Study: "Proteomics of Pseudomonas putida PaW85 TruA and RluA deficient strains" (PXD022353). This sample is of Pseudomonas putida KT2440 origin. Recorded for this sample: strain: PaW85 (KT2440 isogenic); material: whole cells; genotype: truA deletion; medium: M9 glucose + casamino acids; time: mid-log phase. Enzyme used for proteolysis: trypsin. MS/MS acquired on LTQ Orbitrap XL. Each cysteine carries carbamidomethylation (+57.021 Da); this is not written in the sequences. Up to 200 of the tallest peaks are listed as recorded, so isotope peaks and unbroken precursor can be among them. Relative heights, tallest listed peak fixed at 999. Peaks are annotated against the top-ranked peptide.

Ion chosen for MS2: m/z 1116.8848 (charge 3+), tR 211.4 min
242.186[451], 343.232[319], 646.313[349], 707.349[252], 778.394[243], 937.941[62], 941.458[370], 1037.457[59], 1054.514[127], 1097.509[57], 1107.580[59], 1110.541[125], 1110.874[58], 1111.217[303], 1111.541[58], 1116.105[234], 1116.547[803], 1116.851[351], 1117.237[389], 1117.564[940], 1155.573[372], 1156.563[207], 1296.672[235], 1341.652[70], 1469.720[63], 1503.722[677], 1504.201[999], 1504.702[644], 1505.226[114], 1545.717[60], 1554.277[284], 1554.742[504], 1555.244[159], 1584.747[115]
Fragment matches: 707.349 -> y6, 778.394 -> y7, 941.458 -> y8, 1054.514 -> y9, 1155.573 -> y10, 1341.652 -> y11, 1469.720 -> y12, 1584.747 -> y13, 1503.722 -> y26++, 242.186 -> b2, 343.232 -> b3, 1545.717 -> y27-NH3++, 1111.217 -> prec-NH3+++, 1111.541 -> prec-NH3+++ iso1
Candidate sequences:
  IKTPESVDLSVTHELDDQWTLYAGSTWTR (0.90)
Mods: none | Molecular formula: C149H226N38O50 | Mass error: +0.5 ppm | Explained intensity: 34% | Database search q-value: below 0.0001 | Protein match: Long-chain fatty acid transporter (PP_1689, Q88M85) | Protein's organism: Pseudomonas putida | Precursor neutral mass: 3347.633 Da | Order not fixed by the main ion series: I1-K2, P4-D16, G24-R29